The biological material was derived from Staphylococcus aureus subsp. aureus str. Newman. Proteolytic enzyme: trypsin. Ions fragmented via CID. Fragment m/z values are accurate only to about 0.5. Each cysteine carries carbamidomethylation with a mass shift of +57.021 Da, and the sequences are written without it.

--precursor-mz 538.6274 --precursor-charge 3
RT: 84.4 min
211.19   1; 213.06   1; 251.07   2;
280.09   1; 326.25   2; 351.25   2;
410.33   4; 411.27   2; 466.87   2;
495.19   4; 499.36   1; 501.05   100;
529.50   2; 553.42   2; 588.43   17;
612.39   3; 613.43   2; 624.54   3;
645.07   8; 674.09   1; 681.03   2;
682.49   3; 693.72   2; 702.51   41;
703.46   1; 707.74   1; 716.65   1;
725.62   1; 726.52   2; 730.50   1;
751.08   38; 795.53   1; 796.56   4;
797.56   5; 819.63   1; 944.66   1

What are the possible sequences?
LPDIGEGIHEGEIVK(+8), probability 0.99

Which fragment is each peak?
y7 2+ 410.33
y11 2+ 588.43
y12 2+ 645.07
y13 2+ 702.51
y14 2+ 751.08
y14 3+ 501.05
b8 795.53
b12 2+ 624.54
b13 2+ 681.03

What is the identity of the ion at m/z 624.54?
The annotation at m/z 624.54 is b12 2+, which stands for the first 12 residues (LPDIGEGIHEGE), charge 2+.

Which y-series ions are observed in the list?
y7, y11, y12, y13 and y14.

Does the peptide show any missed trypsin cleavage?
None present.

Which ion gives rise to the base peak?
At m/z 501.05: y14 3+, corresponding to the last 14 residues (PDIGEGIHEGEIVK), charge 3+.